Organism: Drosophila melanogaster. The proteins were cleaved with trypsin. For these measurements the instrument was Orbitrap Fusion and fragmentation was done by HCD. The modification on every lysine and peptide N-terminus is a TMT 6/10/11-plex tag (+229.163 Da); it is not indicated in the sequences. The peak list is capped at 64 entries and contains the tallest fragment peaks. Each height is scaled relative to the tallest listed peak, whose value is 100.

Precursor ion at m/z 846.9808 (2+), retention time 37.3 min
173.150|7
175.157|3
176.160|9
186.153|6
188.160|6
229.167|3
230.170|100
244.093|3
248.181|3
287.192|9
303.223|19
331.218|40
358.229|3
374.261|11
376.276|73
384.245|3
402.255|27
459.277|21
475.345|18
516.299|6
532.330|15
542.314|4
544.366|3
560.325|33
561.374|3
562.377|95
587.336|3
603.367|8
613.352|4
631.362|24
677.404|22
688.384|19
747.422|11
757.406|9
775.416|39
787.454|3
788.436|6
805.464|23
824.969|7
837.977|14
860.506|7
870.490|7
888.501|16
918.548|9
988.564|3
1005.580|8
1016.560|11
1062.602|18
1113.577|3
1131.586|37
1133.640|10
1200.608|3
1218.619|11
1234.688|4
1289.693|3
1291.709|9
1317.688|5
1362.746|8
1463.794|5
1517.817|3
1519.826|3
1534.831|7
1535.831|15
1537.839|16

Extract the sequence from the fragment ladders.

The precursor appears at m/z 846.9808 with charge 2+; its neutral mass is 1691.947 Da.

From a start of water plus a proton (19.018), the y ions read from the C-terminal end:
y1 376.276: +357.258 = K(+229.16)
y2 475.345: +99.069 = V
y3 562.377: +87.032 = S
y4 677.404: +115.027 = D
y5 805.464: +128.060 = Q
y6 918.548: +113.084 = L/I
y7 1005.580: +87.032 = S
y8 1062.602: +57.022 = G
y9 1133.640: +71.038 = A
y10 1234.688: +101.048 = T
y11 1291.709: +57.021 = G
y12 1362.746: +71.037 = A
From the last y ion to the intact peptide (MH+): 330.21 = T with the terminal +229.16

b ions read from the N-terminal end; the starting point is a proton (1.007):
b1 331.218: +330.211 = T with the terminal +229.16
b2 402.255: +71.037 = A
b3 459.277: +57.022 = G
b4 560.325: +101.048 = T
b5 631.362: +71.037 = A
b6 688.384: +57.022 = G
b7 775.416: +87.032 = S
b8 888.501: +113.085 = L/I
b9 1016.560: +128.059 = Q
b10 1131.586: +115.026 = D
b11 1218.619: +87.033 = S
b12 1317.688: +99.069 = V
Gap from the last b ion to MH+ - H2O: 357.26 = K(+229.16)

Spectrum assigned to TAGTAGSIQDSVK (calc. 1691.946 Da). Telling L from I takes more than these masses.

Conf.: secure, 99%
Interpreted peaks: y1 376.276; y2 475.345; y3 562.377; y4 677.404; y5 805.464; y6 918.548; y7 1005.580; y8 1062.602; y9 1133.640; y10 1234.688; y11 1291.709; y12 1362.746; b1 331.218; b2 402.255; b3 459.277; b4 560.325; b5 631.362; b6 688.384; b7 775.416; b8 888.501; b9 1016.560; b10 1131.586; b11 1218.619; b12 1317.688; y3-H2O 544.366; y5-H2O 787.454; y5-NH3 788.436; b2-H2O 384.245; b4-H2O 542.314; b5-H2O 613.352; b7-H2O 757.406; b8-H2O 870.490; b10-H2O 1113.577; b11-H2O 1200.608; a1 303.223; a2 374.261; a4 532.330; a5 603.367; a7 747.422; a8 860.506; a9 988.564; a12 1289.693; precursor-H2O 2+ 837.977; internal QD 244.093; cleaved tag 230.170